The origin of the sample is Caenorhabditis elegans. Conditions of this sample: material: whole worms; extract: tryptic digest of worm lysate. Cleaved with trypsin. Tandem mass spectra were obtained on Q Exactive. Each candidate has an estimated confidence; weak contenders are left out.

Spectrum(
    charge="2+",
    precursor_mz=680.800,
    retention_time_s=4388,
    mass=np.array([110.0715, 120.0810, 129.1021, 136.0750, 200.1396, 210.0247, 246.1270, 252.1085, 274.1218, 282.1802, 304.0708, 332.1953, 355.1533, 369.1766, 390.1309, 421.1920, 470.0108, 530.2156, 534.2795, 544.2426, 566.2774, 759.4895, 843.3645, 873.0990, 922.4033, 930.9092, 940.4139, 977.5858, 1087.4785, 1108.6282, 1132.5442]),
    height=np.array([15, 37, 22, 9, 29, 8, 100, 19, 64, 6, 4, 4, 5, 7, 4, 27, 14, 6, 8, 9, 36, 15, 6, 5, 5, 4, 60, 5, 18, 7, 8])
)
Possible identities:
  C(cam)LFPSC(cam)TYNAK	fairly high
PTMs: carbamidomethylation on C1 and carbamidomethylation on C6
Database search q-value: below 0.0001
Source protein: proline--tRNA ligase (pars-1, Q22620)
Residues: 562-572
What each peak is: 120.0810 imm. F, 129.1021 y1-H2O, 136.0750 imm. Y, 200.1396 y2-H2O, 246.1270 a2, 274.1218 b2, 332.1953 y3, 421.1920 b3, 544.2426 y9 2+, 843.3645 y7, 922.4033 y8-H2O, 940.4139 y8, 1087.4785 y9
Apparently also in the isolation window: GGHMFAPLKVFR (2+), giving 252.1085 b3, 530.2156 b5, 759.4895 y6, 977.5858 y8, 1108.6282 y9